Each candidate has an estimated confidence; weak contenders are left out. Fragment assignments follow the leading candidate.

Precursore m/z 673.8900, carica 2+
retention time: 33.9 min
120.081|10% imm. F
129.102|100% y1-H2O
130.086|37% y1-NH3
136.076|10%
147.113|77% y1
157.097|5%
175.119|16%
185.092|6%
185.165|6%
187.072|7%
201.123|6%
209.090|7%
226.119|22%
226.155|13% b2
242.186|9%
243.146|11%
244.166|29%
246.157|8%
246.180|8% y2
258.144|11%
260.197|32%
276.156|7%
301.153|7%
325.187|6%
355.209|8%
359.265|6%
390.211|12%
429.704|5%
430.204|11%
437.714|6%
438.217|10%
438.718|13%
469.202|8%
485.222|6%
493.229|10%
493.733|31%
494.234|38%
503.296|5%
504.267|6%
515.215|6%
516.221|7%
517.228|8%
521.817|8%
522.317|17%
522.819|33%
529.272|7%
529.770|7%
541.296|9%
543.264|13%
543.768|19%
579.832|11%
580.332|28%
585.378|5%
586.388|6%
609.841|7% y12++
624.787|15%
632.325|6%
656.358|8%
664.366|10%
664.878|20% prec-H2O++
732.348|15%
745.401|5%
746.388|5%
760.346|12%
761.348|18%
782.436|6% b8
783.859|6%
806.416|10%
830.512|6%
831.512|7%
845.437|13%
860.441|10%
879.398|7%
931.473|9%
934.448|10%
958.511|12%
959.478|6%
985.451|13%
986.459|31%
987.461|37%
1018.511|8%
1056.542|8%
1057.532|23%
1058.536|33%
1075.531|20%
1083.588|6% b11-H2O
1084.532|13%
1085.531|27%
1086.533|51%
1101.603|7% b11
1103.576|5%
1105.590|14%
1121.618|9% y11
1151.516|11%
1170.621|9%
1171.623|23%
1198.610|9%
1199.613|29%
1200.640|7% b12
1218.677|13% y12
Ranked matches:
* KPGTAVVEFATVK - 90%
Modified residues: none | Elemental formula: C62H103N15O18 | Calculated monoisotopic mass: 1345.7606 Da | Mass error: +3.6 ppm | Cleavages seen: 5 of 12 | Protein: DnaJ homolog subfamily C member 17 (DNAJC17, Q9NVM6) | Stretches of unproven order: G3-E8, F9-T11
Likely also present: GDVGSADIQDLEK, 2+, precursor 673.83. Ions: 276.156 y2 | 504.267 y4 | 632.325 y5 | 860.441 y7 | 931.473 y8 | 1018.511 y9 | 1075.531 y10

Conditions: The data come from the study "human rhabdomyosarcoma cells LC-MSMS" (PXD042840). Sample species: Homo sapiens. Sample details: strain: RD cell line; EV-A71 strain H; material: cells; medium: DMEM with 2% FBS; treatment: EV-A71 infection + vehicle (PBS); dose: MOI 0.01; time: 24 h. Cleaved with trypsin. Fragmentation: HCD; instrument: Q Exactive HF.